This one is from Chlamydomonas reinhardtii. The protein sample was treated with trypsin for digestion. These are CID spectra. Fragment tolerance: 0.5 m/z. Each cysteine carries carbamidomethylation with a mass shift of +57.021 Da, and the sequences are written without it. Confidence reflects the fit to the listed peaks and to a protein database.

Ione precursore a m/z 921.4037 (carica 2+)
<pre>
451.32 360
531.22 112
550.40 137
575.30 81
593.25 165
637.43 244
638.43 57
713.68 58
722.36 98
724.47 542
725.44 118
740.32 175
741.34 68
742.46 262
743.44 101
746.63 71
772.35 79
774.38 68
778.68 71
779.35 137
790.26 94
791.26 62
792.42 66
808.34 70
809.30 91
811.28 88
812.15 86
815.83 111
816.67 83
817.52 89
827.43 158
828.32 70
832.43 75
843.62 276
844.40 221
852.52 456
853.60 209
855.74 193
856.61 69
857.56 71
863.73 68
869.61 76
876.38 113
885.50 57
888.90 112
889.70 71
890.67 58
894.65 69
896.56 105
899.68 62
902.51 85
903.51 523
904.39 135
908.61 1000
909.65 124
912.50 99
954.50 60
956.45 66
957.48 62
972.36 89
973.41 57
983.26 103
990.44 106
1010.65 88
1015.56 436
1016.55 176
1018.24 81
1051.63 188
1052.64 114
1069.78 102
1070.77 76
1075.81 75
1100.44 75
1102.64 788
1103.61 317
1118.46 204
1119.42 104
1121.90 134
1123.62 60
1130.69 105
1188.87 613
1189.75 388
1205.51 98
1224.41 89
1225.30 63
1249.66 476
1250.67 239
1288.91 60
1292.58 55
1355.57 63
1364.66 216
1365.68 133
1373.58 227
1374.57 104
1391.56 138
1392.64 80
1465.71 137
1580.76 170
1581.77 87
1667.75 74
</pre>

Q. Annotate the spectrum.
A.
y3	451.32
y4	550.40
y5	637.43
y6	724.47
y7	852.52
y8	1015.56
y9	1102.64
y10	1249.66
y11	1364.66
y12	1465.71
y13	1580.76
b5	593.25
b6	740.32
b7	827.43
b8	990.44
b9	1118.46
b10	1205.51
b11	1292.58
b12	1391.56
b14	1667.75
y14-H2O^2+	832.43
b5-H2O	575.30
b6-H2O	722.36
b7-H2O	809.30
b8-H2O	972.36
b9-H2O	1100.44
b12-H2O	1373.58
parent-H2O^2+	912.50
y5 isotope	638.43
y6 isotope	725.44
b6 isotope	741.34
b7 isotope	828.32
y7 isotope	853.60
y8 isotope	1016.55
y9 isotope	1103.61
b9 isotope	1119.42
y10 isotope	1250.67
y11 isotope	1365.68
b12 isotope	1392.64
y13 isotope	1581.77

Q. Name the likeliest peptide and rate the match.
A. CTDTDFSYQSSVYLR
Posterior probability: 99%

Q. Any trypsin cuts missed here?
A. Count: 0.